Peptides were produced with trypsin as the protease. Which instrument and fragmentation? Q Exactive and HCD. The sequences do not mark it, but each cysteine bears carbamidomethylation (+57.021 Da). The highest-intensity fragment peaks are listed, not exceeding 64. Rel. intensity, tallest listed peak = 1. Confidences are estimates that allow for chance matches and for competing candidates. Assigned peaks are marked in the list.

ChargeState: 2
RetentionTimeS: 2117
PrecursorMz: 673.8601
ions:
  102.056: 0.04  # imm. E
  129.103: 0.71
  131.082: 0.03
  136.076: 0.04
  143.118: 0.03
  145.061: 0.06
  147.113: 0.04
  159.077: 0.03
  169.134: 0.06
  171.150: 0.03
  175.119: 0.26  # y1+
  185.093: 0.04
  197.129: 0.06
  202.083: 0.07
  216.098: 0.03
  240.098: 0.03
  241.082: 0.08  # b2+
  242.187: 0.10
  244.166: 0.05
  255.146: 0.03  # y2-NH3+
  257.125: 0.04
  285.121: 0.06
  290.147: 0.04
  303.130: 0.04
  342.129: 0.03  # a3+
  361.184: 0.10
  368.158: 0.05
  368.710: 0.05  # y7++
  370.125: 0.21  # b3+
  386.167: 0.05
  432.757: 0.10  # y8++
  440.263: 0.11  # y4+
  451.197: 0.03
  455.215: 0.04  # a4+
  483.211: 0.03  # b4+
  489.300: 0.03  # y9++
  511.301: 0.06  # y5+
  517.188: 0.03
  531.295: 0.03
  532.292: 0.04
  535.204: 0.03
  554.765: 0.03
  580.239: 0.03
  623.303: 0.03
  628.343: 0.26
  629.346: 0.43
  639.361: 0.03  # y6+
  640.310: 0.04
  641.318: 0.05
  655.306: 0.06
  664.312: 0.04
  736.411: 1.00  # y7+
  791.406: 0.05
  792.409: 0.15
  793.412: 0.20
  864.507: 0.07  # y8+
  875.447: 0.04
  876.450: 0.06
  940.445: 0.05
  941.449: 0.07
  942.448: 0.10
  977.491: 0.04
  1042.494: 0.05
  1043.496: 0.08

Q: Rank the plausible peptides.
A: [-17.0265]-QEELKPQAPAPR, secure

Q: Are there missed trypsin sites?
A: None.

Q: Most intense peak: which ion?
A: The m/z 736.411 peak is y7+, meaning the last 7 residues (PQAPAPR), charge 1+.

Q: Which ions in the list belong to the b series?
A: b2, b3 and b4.